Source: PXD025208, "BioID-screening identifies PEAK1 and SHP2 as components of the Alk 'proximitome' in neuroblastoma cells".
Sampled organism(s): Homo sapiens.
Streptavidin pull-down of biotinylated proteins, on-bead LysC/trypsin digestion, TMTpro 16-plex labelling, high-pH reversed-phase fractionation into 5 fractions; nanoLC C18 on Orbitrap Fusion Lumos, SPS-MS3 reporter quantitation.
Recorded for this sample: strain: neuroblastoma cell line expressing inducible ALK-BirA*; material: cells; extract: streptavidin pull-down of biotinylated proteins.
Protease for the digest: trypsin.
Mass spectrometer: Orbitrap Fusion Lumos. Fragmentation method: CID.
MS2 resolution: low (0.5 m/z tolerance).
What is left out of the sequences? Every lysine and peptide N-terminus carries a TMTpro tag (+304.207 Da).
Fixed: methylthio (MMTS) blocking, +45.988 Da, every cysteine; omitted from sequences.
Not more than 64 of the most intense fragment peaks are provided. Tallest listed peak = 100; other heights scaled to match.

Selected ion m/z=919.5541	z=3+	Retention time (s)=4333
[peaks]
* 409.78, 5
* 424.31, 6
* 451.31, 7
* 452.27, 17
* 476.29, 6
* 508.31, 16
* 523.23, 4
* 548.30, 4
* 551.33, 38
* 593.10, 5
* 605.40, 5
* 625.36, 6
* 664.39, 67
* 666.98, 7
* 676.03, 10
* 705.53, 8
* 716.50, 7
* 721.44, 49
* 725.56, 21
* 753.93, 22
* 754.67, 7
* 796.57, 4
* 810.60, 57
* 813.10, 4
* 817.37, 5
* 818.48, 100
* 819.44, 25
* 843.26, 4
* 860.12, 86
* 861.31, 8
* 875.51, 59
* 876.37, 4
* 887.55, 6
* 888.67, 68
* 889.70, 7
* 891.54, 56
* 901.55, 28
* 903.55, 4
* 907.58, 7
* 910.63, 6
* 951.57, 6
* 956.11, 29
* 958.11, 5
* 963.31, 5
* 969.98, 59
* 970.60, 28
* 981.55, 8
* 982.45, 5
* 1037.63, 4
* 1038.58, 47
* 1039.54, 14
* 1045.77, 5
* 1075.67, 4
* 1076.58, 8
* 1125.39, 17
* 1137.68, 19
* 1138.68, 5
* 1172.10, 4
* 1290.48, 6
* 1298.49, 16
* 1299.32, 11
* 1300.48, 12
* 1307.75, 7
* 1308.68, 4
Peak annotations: 451.31 is y1 +K, 508.31 is y2 +G, 721.44 is y4 +NV, 818.48 is y5 +P, 981.55 is y6 +Y, 1038.58 is y7 +G, 1137.68 is y8 +V, 1307.75 is y10 +GL, 754.67 is y12++ +TV, 875.51 is y14++ +QL, 903.55 is y15++ +G, 951.57 is b3 +VKD, 476.29 is b3++, 676.03 is b7++, 725.56 is b8++ +V, 753.93 is b9++ +G, 810.60 is b10++ +L, 860.12 is b11++ +V, 888.67 is b12++ +G, 969.98 is b13++ +Y, 1075.67 is b15++ +PN, 1125.39 is b16++ +V, 819.44 is y5 13C, 982.45 is y6 13C, 1039.54 is y7 13C, 1138.68 is y8 13C, 1308.68 is y10 13C
Assignment: VKDGQLTVGLVGYPNVGK
Chance of being right: 99%
Modifications: only the fixed ones; Calculated mass: 2755.6418 Da; Precursor error: -0.5 ppm; Bonds covered: 14 of 17; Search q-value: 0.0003; Protein: Large subunit GTPase 1 homolog (LSG1, Q9H089); Residues: 382-399; Organism: Homo sapiens; Residues the ladder does not order: V1-D3, Q5-L6